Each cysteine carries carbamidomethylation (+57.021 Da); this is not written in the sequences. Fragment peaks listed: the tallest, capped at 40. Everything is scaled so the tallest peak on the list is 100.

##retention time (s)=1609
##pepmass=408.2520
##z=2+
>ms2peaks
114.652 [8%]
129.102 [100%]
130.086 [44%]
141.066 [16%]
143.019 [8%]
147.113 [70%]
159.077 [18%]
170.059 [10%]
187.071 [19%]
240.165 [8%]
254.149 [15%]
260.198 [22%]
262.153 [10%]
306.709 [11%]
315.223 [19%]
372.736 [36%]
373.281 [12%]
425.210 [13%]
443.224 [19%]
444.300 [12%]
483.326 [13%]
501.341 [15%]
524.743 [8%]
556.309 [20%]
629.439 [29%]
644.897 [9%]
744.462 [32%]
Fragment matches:
y1-H2O: 129.102
y1-NH3: 130.086
y1: 147.113
a2: 159.077
b2: 187.071
y2: 260.198
y5-NH3^2+: 306.709
y5^2+: 315.223
y6^2+: 372.736
y3: 373.281
b4-H2O: 425.210
b4: 443.224
y4-H2O: 483.326
y4: 501.341
b5: 556.309
y5: 629.439
y6: 744.462
Peptide: ADKQLLK
Confidence in the match: 0.99
Modifications: none
Calculated monoisotopic mass: 814.4913 Da
Cleavages seen: 6 of 6
Precursor neutral mass: 814.489 Da

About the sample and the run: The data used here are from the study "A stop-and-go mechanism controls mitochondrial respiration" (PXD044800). Organism(s): Saccharomyces cerevisiae. Recorded for this sample: material: mitochondria. The proteins were cleaved with trypsin. Instrument for these spectra: Orbitrap Exploris 480.